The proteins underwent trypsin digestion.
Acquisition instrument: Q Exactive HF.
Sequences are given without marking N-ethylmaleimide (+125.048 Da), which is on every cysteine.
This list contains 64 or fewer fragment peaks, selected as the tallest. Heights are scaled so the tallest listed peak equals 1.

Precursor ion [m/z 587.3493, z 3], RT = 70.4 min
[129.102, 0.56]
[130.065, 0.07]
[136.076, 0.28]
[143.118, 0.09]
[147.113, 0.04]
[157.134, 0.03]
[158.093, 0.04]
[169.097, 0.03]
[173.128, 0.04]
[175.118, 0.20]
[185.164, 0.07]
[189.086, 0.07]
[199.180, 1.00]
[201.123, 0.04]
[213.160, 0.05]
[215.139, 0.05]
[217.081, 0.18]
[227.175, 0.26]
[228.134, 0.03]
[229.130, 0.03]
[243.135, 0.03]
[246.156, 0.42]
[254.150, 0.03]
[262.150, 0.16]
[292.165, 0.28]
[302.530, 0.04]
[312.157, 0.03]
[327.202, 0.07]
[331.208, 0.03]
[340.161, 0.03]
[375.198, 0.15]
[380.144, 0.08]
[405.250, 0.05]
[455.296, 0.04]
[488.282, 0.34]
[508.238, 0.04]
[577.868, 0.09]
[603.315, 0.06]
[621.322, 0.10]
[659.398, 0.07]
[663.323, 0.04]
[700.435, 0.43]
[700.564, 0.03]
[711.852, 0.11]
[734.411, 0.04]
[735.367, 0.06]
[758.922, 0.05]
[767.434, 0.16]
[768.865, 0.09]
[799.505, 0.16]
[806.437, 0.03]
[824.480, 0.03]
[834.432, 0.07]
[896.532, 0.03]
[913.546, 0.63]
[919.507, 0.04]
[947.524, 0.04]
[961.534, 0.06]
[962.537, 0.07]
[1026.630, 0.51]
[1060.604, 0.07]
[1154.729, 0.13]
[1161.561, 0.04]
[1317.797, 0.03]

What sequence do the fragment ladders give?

A precursor at m/z 587.3493 with charge 3+ means a neutral mass of 1759.026 Da.

y-ion series, C-terminus onward, starting at 19.018 (water plus a proton):
y1 175.118: +156.100 = R
y2 246.156: +71.038 = A
y3 375.198: +129.042 = E
y4 488.282: +113.084 = L/I
y6 700.435: +212.153 = a gap consistent with L/I + V
y7 799.505: +99.070 = V
y8 913.546: +114.041 = N
y9 1026.630: +113.084 = L/I
y10 1154.729: +128.099 = K
y11 1317.797: +163.068 = Y
Spacing between the final y ion and MH+: 442.24 = an unresolved gap

In the b series, reading runs from the N-terminus and begins at a proton (1.007):
b2 227.175: +226.168 = perhaps L/I + L/I
b? 734.411: +507.236 = an unresolved gap
b? 961.534: +227.123 = a gap consistent with A + R, or L/I + N, or Q + V
b? 1060.604: +99.070 = V

Given the precursor mass, the b ion at 227.175 and the y ion at 1317.797 break bonds that are 216.07 apart: a gap consistent with D + T, or E + S

These singly charged ions give only part of the sequence: <gap 226.168><gap 216.07>YKLNV<gap 212.153>LEAR. L is written for L/I.

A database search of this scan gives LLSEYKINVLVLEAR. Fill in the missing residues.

LL weighs 226.168, for the gap of 226.168.
SE weighs 216.075, for the gap of 216.07.
LV weighs 212.152, for the gap of 212.153.
Whole peptide: calculated 1759.024 Da, measured 1759.026.

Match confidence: 0.99
Interpreted peaks:
Imm-Y: 136.08
y1-NH3: 158.09
int(LS-CO): 173.13
y1: 175.12
int(VL-CO): 185.16
int(SE-CO): 189.09
a2: 199.18
int(LS): 201.12
int(VL): 213.16
int(LE-CO): 215.14
int(SE): 217.08
b2: 227.18
int(IN): 228.13
y2-NH3: 229.13
int(LE): 243.14
y2: 246.16
int(YK): 292.17
int(INV): 327.20
y3: 375.20
int(SEY): 380.14
int(YKI): 405.25
int(KINV): 455.30
y4: 488.28
int(SEYK): 508.24
y10^2+: 577.87
y11^2+: 659.40
y6: 700.44
b6: 734.41
y13-NH3^2+: 758.92
y13^2+: 767.43
y7: 799.51
y8: 913.55
b8: 961.53
b8 isotope: 962.54
y9: 1026.63
b9: 1060.60
y10: 1154.73
y11: 1317.80